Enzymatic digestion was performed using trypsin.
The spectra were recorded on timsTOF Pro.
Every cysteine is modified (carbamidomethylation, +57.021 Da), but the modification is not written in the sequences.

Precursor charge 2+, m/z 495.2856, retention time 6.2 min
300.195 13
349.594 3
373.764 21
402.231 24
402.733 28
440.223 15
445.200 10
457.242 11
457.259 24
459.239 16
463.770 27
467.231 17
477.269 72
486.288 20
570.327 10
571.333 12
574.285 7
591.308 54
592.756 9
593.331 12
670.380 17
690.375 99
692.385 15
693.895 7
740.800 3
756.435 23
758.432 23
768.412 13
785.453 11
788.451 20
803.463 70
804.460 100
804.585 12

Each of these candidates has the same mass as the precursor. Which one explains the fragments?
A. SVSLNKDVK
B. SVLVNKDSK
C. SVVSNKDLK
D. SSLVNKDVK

B, i.e. SVLVNKDSK.

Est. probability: 0.99
Interpreted peaks:
| m/z | ion |
|---|---|
| 300.195 | b(3) |
| 402.231 | y(7) 2+ |
| 457.242 | int VNKD |
| 477.269 | y(4) |
| 486.288 | precursor-H2O 2+ |
| 574.285 | y(5)-NH3 |
| 591.308 | y(5) |
| 690.375 | y(6) |
| 756.435 | b(7) |
| 785.453 | y(7)-H2O |
| 803.463 | y(7) |